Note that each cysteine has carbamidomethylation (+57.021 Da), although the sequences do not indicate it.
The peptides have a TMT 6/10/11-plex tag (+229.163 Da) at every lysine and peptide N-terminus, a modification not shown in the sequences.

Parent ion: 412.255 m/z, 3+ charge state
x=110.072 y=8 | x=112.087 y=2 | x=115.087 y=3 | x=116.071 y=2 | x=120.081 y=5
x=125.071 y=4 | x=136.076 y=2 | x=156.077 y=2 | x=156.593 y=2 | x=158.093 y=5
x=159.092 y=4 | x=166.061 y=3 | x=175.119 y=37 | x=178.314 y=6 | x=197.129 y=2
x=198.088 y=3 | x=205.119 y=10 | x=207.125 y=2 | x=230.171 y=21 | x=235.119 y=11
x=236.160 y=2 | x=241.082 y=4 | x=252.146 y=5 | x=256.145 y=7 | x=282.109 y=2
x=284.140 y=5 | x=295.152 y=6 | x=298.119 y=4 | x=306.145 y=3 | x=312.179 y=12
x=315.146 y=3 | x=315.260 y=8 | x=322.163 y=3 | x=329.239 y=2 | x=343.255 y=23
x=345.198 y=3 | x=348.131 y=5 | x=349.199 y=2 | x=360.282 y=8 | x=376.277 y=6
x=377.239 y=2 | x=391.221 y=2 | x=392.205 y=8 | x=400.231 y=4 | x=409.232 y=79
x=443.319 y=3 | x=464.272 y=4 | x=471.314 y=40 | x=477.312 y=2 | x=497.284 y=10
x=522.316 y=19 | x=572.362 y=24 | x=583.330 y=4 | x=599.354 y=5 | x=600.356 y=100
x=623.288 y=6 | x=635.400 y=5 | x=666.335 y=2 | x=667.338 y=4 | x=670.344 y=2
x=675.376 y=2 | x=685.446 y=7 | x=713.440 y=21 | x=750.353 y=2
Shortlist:
#1 IQEILPHR, 99%
Molecular formula: C53[13C]4H96N15[15N]O14; Calculated monoisotopic mass: 1233.7396 Da; Intensity explained: 76%; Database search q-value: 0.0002; From protein: 3-hydroxyacyl-[acyl-carrier-protein] dehydratase (At5g10160, Q9LX13); Order not fixed by the main ion series: none
Marked peaks:
110.07: imm. H
112.09: imm. R-NH3
156.59: y2^2
158.09: y1-NH3
175.12: y1
205.12: y3^2
207.13: internal PH-CO
230.17: intact tag
235.12: internal PH
295.15: y2-NH3
312.18: y2
315.26: a1
343.26: b1
391.22: y3-H2O
392.21: y3-NH3
409.23: y3
443.32: a2
471.31: b2
522.32: y4
572.36: a3
583.33: b3-NH3
600.36: b3
635.40: y5
685.45: a4
713.44: b4

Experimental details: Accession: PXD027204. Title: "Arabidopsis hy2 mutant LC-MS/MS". Source species: Arabidopsis thaliana. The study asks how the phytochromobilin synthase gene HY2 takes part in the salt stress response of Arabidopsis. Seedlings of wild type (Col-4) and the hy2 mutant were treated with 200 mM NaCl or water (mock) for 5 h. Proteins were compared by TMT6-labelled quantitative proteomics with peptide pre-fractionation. Sample details: strain: Col-4; material: seedlings; genotype: wild type; medium: half-strength Murashige and Skoog, 1% sucrose, agar; fraction: 5. Peptides were produced with trypsin as the protease. The instrument in this experiment was Orbitrap Fusion Lumos; ions were fragmented by HCD.